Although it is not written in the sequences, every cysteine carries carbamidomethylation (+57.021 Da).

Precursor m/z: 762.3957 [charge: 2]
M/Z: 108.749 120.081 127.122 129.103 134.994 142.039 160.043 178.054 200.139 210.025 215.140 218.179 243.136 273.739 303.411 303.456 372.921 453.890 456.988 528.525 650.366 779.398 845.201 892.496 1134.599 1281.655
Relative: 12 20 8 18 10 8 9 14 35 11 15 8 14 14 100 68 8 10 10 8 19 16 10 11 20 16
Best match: LEFGNALETFVQR (confidence 90%)
Modified residues: none | Theoretical neutral mass: 1522.7780 Da | Precursor error: -0.8 ppm | Backbone bonds with an ion: 4 of 12 | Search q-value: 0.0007 | Stretches of unproven order: L1-E2, G4-A6, L7-E8, T9-R13
Peak annotations: immonium F = 120.081, a2 = 215.140, b2 = 243.136, y5 = 650.366, y7 = 892.496, y10 = 1134.599, y11 = 1281.655

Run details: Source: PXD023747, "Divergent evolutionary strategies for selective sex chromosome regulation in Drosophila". The analysed material came from Drosophila virilis. The protease here was trypsin. Fragmentation by HCD; spectra measured on Q Exactive HF.